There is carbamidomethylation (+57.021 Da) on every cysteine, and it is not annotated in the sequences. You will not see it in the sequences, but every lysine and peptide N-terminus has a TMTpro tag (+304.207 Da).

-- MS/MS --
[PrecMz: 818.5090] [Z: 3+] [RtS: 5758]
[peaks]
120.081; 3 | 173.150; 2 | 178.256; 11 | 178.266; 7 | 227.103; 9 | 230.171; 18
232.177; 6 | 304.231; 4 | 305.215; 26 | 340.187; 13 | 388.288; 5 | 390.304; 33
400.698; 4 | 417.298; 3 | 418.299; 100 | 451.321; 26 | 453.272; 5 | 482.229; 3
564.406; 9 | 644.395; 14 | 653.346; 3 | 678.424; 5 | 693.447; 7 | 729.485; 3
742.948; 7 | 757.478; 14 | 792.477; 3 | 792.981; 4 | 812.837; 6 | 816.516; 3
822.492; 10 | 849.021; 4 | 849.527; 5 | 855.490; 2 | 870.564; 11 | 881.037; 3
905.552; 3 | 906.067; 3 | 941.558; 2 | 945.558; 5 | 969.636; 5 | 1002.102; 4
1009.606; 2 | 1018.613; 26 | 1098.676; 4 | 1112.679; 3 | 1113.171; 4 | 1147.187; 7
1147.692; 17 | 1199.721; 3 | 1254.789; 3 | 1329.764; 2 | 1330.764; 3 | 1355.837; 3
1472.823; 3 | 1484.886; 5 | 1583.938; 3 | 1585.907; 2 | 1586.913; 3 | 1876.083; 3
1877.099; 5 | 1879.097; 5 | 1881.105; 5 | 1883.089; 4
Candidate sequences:
1. LPEILVETKEEIK (99%)
Calculated monoisotopic mass: 2452.4974 Da
Error: +3.2 ppm
Share of listed intensity explained: 72%
Bonds covered: 11 of 12
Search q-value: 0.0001
Residues whose order the peaks leave open: P2-E3
Identified fragments: 451.321 = y1 +K | 564.406 = y2 +I | 693.447 = y3 +E | 822.492 = y4 +E | 1254.789 = y5 +K | 1355.837 = y6 +T | 678.424 = y6 2+ | 1484.886 = y7 +E | 742.948 = y7 2+ | 1583.938 = y8 +V | 792.477 = y8 2+ | 849.021 = y9 2+ +L | 1018.613 = y12 2+ +PEI | 418.299 = b1 +L | 644.395 = b3 +PE | 757.478 = b4 +I | 870.564 = b5 +L | 969.636 = b6 +V | 1098.676 = b7 +E | 1199.721 = b8 +T | 816.516 = b9 2+ +K | 881.037 = b10 2+ +E | 945.558 = b11 2+ +E | 1002.102 = b12 2+ +I | 1009.606 = y12-H2O 2+ | 390.304 = a1 | 729.485 = a4 | 812.837 = precursor-NH3 3+ | 227.103 = int PE | 340.187 = int PEI | 453.272 = int PEIL | 305.215 = whole tag | 792.981 = y8 2+ iso1 | 849.527 = y9 2+ iso1

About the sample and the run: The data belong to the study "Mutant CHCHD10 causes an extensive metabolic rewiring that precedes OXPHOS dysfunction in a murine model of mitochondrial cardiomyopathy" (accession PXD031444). Sample from Mus musculus. Sample details: material: heart. The protease here was trypsin. Fragmentation was carried out by HCD, with Orbitrap Fusion Lumos as the instrument.